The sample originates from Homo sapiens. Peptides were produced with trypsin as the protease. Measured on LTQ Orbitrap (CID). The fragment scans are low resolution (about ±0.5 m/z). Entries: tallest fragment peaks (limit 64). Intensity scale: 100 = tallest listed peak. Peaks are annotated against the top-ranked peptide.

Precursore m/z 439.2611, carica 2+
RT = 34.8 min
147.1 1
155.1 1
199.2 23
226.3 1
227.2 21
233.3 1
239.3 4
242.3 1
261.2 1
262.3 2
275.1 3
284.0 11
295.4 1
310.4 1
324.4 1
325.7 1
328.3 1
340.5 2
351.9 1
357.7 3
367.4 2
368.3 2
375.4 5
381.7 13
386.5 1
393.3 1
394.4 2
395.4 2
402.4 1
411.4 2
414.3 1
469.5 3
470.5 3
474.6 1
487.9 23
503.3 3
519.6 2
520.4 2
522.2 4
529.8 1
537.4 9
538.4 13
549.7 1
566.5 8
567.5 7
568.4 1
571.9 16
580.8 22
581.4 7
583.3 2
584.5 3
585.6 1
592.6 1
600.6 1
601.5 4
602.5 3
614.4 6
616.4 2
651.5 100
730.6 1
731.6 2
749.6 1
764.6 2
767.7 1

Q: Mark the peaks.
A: 375.4: y3 +LDK; 538.4: y4 +Y; 651.5: y5 +I; 764.6: y6 +I; 227.2: b2 +LI; 340.5: b3 +I; 503.3: b4 +Y; 520.4: y4-H2O; 199.2: a2

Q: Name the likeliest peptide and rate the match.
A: LIIYLDK (firm, 99%)